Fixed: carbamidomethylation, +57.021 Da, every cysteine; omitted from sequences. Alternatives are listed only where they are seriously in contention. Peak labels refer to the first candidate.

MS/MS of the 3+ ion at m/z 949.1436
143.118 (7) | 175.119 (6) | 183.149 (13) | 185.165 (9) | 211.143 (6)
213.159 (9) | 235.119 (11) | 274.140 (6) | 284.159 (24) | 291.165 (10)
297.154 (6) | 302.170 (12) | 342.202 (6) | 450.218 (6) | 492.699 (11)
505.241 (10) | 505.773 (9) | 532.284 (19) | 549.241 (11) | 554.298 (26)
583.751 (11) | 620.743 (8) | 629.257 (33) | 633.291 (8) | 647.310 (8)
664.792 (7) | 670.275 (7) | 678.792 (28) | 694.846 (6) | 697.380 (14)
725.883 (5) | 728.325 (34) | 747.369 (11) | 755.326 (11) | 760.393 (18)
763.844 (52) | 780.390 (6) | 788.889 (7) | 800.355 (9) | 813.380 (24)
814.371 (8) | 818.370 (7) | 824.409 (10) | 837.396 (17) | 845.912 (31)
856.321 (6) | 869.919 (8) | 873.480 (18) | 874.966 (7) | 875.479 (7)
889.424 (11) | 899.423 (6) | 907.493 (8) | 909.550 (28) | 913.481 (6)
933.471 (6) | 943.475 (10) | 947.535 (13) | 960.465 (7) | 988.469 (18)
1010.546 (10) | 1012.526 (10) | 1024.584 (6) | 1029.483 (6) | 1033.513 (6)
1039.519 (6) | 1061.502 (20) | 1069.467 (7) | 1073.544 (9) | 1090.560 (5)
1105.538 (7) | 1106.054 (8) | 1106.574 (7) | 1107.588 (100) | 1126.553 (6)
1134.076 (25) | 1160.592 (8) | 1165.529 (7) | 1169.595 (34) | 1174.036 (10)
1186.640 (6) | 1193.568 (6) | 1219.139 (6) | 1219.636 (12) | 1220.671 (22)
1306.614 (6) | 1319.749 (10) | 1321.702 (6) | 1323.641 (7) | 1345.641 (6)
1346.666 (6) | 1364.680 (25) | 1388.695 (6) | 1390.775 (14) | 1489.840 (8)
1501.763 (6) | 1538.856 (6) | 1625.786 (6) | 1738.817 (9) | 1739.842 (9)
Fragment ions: {"175.119": "y1+", "532.284": "y6+", "647.310": "y7+", "760.393": "y8+", "873.480": "y9+", "1010.546": "y10+", "505.773": "y10++", "1107.588": "y11+", "554.298": "y11++", "1220.671": "y12+", "1319.749": "y13+", "1390.775": "y14+", "1489.840": "y15+", "874.966": "y17++", "1323.641": "y24++", "492.699": "b7++", "549.241": "b8++", "629.257": "b9++", "678.792": "b10++", "728.325": "b11++", "763.844": "b12++", "813.380": "b13++", "1738.817": "b14+", "869.919": "b14++", "1090.560": "y11-NH3+", "620.743": "b9-NH3++", "670.275": "b10-NH3++", "755.326": "b12-NH3++", "943.475": "parent-NH3+++", "183.149": "int(LP-CO)", "185.165": "int(VL-CO)", "211.143": "int(LP)", "213.159": "int(VL)", "235.119": "int(PH)", "342.202": "int(ILD)"}
Plausible peptides:
1. (carb)-RTCEEHQLCVVAVLPHILDTGAAGR (99%)
Formula: C119H197N39O38S2
Calculated mass: 2844.4123 Da
Precursor error: -1.2 ppm
Bonds covered: 15 of 24
Neutral mass: 2844.409 Da

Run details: This one is from Homo sapiens. The digest was prepared with trypsin. These are HCD spectra.